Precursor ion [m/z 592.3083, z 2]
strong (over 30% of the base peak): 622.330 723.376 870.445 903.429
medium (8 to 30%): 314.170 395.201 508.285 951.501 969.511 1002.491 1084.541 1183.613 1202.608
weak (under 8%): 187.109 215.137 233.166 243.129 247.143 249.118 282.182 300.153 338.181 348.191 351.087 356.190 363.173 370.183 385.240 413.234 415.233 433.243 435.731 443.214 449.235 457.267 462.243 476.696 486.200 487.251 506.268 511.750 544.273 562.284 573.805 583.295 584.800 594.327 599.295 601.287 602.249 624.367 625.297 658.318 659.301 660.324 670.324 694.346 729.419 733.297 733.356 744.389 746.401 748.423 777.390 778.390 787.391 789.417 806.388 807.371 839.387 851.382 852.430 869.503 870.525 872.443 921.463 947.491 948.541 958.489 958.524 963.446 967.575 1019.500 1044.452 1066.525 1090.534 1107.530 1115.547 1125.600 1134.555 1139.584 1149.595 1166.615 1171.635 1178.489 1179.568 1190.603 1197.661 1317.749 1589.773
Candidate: VDVFTNLGYR, very strong
PTMs: none; Chemical formula: C54H82N14O16; Error: -1.1 ppm; Matched intensity: 55%; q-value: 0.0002; Measured neutral mass: 1182.602 Da; Order not fixed by the main ion series: Y9-R10
Peak identities:
y7	870.445
y6	723.376
y5	622.330
y8	969.511
y3	395.201
y9	1084.541
b3	314.170
y4	508.285
y8-H2O	951.501
precursor	1183.613
y7-H2O	852.430
int VF	247.143
b5-H2O	544.273
y2	338.181
b5	562.284
precursor-H2O++	583.295
y7++	435.731
y9-H2O	1066.525
b7	789.417
b6-H2O	658.318
a2	187.109
b6-NH3	659.301
int VFT	348.191

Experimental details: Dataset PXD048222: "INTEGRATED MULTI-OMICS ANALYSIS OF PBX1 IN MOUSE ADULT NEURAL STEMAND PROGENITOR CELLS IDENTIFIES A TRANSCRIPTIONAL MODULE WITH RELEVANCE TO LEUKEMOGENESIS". The sample was sourced from Mus musculus. Proteins were digested with trypsin. Recorded on timsTOF Pro 2. Multiply charged fragments may be listed at their singly charged m/z, since the data were charge-deconvoluted.